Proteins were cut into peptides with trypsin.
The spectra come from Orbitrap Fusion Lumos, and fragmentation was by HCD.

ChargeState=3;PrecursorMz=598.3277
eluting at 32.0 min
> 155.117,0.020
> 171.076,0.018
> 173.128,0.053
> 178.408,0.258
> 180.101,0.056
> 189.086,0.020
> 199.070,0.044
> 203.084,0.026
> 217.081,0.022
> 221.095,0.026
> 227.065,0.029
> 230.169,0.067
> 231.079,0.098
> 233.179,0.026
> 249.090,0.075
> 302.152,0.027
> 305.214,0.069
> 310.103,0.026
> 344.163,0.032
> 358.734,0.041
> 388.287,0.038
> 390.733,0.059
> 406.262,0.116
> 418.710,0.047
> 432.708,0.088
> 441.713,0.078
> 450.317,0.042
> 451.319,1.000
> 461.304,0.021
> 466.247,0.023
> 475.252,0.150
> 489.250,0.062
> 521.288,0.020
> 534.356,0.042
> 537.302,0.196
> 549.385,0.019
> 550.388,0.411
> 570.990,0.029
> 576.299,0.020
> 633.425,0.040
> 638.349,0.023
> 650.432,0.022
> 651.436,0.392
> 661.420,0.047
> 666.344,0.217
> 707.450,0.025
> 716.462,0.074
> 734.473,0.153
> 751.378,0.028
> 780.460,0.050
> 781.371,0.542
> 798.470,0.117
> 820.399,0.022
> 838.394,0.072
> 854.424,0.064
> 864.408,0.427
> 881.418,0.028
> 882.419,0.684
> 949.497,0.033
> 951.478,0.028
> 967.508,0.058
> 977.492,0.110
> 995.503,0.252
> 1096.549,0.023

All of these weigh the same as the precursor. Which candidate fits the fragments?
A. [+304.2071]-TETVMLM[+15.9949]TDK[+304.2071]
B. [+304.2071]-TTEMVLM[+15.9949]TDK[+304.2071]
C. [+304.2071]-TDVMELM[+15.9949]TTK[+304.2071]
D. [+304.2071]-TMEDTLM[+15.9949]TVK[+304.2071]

Answer: D

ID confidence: 0.99
Labelled peaks: 189.09: int. DT-CO; 199.07: int. DT-H2O; 217.08: int. DT; 221.10: int. M[+15.9949]T-CO; 231.08: int. M[+15.9949]T-H2O; 249.09: int. M[+15.9949]T; 305.21: whole tag; 390.73: y4-H2O^2; 406.26: b1; 451.32: y1; 537.30: b2; 550.39: y2; 633.43: y3-H2O; 638.35: a3; 651.44: y3; 666.34: b3; 734.47: y4-CH4SO; 780.46: y4-H2O; 781.37: b4; 798.47: y4; 854.42: a5; 864.41: b5-H2O; 882.42: b5; 967.51: a6; 977.49: b6-H2O; 995.50: b6